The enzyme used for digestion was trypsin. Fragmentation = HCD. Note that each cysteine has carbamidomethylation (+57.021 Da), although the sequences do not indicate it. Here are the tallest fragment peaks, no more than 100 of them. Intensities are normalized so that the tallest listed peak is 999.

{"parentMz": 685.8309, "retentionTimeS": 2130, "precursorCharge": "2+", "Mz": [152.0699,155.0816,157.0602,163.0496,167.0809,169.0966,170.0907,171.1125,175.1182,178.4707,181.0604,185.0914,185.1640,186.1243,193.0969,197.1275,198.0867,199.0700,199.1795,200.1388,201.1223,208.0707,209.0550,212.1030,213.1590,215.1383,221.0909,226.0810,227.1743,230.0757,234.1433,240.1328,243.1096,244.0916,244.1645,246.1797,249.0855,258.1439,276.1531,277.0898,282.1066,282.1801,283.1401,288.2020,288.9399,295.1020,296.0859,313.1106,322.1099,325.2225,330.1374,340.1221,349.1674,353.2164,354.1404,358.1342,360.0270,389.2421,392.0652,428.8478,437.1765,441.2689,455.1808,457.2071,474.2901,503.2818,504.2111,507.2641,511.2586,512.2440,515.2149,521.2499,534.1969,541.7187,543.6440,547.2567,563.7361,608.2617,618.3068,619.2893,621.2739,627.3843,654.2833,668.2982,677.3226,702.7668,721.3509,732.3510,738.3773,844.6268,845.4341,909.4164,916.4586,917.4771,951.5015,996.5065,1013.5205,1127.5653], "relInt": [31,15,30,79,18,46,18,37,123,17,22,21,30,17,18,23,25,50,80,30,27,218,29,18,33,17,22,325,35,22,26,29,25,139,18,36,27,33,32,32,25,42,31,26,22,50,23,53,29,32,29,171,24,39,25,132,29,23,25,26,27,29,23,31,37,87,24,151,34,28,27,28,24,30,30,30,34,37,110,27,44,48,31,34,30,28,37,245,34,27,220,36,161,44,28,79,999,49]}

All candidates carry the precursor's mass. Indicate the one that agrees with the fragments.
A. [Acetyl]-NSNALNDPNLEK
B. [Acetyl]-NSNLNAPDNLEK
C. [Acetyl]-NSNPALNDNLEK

Answer: C
Matched fragment ions of the b and y series: 9 for A, 10 for B and 12 for C.

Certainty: 99%
Interpreted peaks: 157.06 is b1 | 169.10 is int PA | 212.10 is int NP | 226.08 is b2-H2O | 230.08 is int ND | 244.09 is b2 | 258.14 is y2-H2O | 276.15 is y2 | 282.18 is int PAL | 283.14 is int NPA | 330.14 is a3 | 340.12 is b3-H2O | 358.13 is b3 | 389.24 is y3 | 437.18 is b4-H2O | 503.28 is y4 | 507.26 is y9^2 | 618.31 is y5 | 732.35 is y6 | 845.43 is y7 | 1013.52 is y9 | 1127.57 is y10